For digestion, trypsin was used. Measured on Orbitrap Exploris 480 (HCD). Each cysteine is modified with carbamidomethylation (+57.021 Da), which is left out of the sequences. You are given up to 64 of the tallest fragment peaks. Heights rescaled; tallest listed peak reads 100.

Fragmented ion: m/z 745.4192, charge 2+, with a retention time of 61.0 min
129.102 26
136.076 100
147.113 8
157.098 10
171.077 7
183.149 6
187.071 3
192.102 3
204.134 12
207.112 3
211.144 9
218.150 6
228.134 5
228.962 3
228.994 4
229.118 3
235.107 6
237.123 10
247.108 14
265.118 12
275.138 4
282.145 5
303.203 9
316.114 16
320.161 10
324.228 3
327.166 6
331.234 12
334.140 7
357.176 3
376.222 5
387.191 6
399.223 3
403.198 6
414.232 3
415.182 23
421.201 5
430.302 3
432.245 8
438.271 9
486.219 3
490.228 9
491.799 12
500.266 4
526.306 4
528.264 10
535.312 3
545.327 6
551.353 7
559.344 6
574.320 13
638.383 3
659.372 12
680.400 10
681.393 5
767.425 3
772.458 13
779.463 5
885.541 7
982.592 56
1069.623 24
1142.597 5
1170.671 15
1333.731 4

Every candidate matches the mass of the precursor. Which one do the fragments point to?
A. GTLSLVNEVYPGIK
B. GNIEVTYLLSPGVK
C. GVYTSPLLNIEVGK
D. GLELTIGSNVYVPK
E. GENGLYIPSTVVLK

GVYTSPLLNIEVGK, listed as C. For the b and y ions, the match counts are 1 for A, 2 for B, 16 for C, 1 for D and 2 for E.

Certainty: confident, 99%
Ion assignments:
mz,ion
136.08,Imm-Y
982.59,y9+
129.10,a2+
1069.62,y10+
1170.67,y11+
247.11,internal-YT-H2O
772.46,y7+
204.13,y2+
659.37,y6+
491.80,y9++
265.12,internal-YT
237.12,internal-YT-CO
157.10,b2+
320.16,b3+
680.40,internal-PLLNIE
303.20,y3+
211.14,internal-PL
438.27,internal-PLLN
490.23,b5-H2O+
432.25,y4+
147.11,y1+
551.35,internal-PLLNI
885.54,y8+
183.15,internal-PL-CO
403.20,b4-H2O+
545.33,y5+
228.13,internal-LN
526.31,y10-H2O++
1333.73,y12+
324.23,internal-PLL
535.31,y10++
414.23,y4-H2O+
399.22,internal-TSPL
229.12,internal-EV
357.18,internal-NIE